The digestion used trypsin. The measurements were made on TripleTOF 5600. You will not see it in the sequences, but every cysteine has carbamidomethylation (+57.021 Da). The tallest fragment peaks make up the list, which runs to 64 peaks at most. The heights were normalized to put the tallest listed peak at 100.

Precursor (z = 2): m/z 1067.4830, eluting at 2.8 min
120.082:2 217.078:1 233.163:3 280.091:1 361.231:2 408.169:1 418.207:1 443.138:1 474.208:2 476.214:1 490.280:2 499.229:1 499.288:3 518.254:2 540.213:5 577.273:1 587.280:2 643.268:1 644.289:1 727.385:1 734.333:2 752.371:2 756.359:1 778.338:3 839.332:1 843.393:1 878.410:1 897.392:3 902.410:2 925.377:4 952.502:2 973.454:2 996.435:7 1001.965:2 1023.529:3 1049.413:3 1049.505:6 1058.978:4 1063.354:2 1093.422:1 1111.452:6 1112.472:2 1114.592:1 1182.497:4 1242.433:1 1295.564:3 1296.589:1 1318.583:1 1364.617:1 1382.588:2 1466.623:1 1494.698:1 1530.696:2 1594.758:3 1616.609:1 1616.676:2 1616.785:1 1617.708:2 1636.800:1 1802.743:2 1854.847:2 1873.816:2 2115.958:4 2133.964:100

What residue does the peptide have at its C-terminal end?
The residue is asparagine (N).

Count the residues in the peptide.
19 residues long.

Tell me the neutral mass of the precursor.
Take the m/z, subtract 1.00728, multiply what remains by 2, and you get 2132.951 Da.

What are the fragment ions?
120.082 (immonium F) | 233.163 (a2) | 280.091 (y2) | 476.214 (y4-CH4SO) | 499.229 (internal HTPY) | 518.254 (b5) | 540.213 (y4) | 587.280 (b6-H2O) | 752.371 (b7) | 925.377 (y7) | 996.435 (y8) | 1023.529 (b10) | 1058.978 (precursor-NH3^2) | 1093.422 (y9-H2O) | 1111.452 (y9) | 1182.497 (y10) | 1295.564 (y11) | 1364.617 (y12-H2O) | 1382.588 (y12) | 1594.758 (b15) | 1616.676 (y14) | 1802.743 (y16) | 1854.847 (b17) | 1873.816 (y17) | 2133.964 (precursor)

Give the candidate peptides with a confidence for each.
#1 FIAGESFSLADAFHTPYM[+15.9949]N [secure, 99%]

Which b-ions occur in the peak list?
b5, b7, b10, b15 and b17.

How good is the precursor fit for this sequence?
The m/z should be 1067.4829 in theory, so the error is 0.0 ppm.